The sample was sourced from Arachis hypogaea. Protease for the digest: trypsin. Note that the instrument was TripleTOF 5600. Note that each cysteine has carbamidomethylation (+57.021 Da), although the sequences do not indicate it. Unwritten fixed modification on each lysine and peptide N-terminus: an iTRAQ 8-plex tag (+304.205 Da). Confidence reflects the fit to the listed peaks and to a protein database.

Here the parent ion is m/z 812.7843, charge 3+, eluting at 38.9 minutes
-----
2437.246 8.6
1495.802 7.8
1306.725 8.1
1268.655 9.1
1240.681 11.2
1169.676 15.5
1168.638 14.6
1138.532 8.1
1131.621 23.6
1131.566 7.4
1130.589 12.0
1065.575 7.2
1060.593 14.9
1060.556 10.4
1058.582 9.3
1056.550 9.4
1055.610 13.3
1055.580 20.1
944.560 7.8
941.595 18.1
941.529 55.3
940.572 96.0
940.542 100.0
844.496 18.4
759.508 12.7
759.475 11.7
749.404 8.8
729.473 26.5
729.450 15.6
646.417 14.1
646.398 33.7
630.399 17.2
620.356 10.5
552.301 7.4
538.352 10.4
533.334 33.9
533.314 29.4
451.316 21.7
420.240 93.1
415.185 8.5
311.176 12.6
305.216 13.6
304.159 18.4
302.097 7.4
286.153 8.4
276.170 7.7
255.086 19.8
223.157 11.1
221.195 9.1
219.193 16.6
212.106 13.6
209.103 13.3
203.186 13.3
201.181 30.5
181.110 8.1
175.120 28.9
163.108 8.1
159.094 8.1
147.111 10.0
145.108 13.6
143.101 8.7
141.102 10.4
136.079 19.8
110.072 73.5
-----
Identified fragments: 175.120 = y1 +R; 276.170 = y2 +T; 630.399 = y5 +LQL; 729.473 = y6 +V; 940.572 = y8 +PN; 1055.580 = y9 +D; 420.240 = b1 +N(deam); 533.314 = b2 +L; 646.398 = b3 +I; 759.508 = b4 +L; 1060.593 = b7 +Q(deam)GD; 1131.621 = b8 +A; 1268.655 = b9 +H; 311.176 = internal-PNV; 415.185 = internal-LQ(deam)GD; 110.072 = imm. H; 305.216 = tag ion
First choice: N(deam)LILQ(deam)GDAHIDPNVLQLTR
Probability: 60%
Not ruled out: N(deam)LILQGDAHIDPN(deam)VLQLTR [25%]; N(deam)LILQGDAHIDPNVLQLTR via the M+1 peak [15%]
Neutral mass: 2435.331 Da